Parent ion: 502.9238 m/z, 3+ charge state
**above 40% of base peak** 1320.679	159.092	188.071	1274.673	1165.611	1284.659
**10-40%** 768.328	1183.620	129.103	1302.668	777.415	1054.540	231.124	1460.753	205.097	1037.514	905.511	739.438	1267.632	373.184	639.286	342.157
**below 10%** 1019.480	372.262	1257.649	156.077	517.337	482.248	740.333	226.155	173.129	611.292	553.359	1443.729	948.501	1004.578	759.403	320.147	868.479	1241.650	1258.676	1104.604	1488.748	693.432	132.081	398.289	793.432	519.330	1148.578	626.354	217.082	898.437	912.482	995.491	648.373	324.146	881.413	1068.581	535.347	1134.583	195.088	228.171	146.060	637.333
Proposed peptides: {"SERHEEIRKHW": 0.99}
Mods: none; Calculated mass: 1505.7488 Da; Backbone bonds with an ion: 8 of 10; Source protein: Large ribosomal subunit protein eL8 (rpl-7A, Q966C6); Location: 228-238; Precursor neutral mass: 1505.750 Da; Order not fixed by the main ion series: S1-E2, H4-E5
Ion assignments:
205.097	y1+
342.157	y2+
626.354	y4+
739.438	y5+
868.479	y6+
1134.583	y8+
217.082	b2+
373.184	b3+
639.286	b5+
320.147	b5++
768.328	b6+
881.413	b7+
1037.514	b8+
1165.611	b9+
1302.668	b10+
324.146	y2-H2O+
637.333	y9-NH3++
1148.578	b9-NH3+
1284.659	b10-H2O+
611.292	a5+
740.333	a6+
1274.673	a10+
398.289	IRK internal
535.347	IRKH internal
159.092	imm(W)

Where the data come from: Taxonomy: Caenorhabditis elegans. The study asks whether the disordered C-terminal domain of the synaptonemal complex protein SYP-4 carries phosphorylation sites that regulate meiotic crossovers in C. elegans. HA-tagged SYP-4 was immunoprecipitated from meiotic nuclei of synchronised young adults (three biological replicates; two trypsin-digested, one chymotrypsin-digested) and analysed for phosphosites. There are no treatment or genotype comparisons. Recorded for this sample: strain: syp-4::ha(ie29); gfp::cosa-1(meIs8); genotype: HA-tagged SYP-4, GFP-tagged COSA-1; material: meiotic nuclei from germline; time: young adult (48 hours after L1); medium: peptone-enriched nematode growth medium with E. coli OP50; treatment: bait: anti-HA antibody (SYP-4::HA); extract: anti-HA immunoprecipitation, in-gel digestion. Digest: chymotrypsin.